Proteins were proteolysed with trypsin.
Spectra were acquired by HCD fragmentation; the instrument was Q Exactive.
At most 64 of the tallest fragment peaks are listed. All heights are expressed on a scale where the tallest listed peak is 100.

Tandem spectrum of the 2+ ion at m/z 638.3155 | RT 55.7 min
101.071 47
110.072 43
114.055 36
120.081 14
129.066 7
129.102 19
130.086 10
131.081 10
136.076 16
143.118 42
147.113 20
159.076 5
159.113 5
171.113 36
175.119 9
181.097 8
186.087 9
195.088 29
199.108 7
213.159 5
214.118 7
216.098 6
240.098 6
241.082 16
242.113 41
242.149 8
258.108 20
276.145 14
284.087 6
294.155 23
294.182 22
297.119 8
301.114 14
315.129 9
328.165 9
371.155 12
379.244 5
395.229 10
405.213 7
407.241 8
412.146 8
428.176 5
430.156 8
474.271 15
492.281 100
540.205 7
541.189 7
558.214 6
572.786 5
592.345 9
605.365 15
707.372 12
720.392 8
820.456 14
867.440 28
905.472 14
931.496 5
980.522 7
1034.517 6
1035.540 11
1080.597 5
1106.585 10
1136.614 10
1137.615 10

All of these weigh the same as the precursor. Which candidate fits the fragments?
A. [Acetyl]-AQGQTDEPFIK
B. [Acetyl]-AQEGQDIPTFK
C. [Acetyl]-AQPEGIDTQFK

Answer: B

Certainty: very strong
Fragment ions:
* 147.113 = y1 +K
* 294.182 = y2 +F
* 395.229 = y3 +T
* 492.281 = y4 +P
* 605.365 = y5 +I
* 720.392 = y6 +D
* 905.472 = y8 +GQ
* 1034.517 = y9 +E
* 114.055 = b1 +[Acetyl]-A
* 242.113 = b2 +Q
* 371.155 = b3 +E
* 428.176 = b4 +G
* 129.102 = y1-H2O
* 130.086 = y1-NH3
* 474.271 = y4-H2O
* 572.786 = y10-H2O^2+
* 214.118 = a2
* 297.119 = int(QEG-H2O)
* 301.114 = int(GQD)
* 315.129 = int(QEG)
* 430.156 = int(EGQD)
* 101.071 = imm(Q)
* 120.081 = imm(F)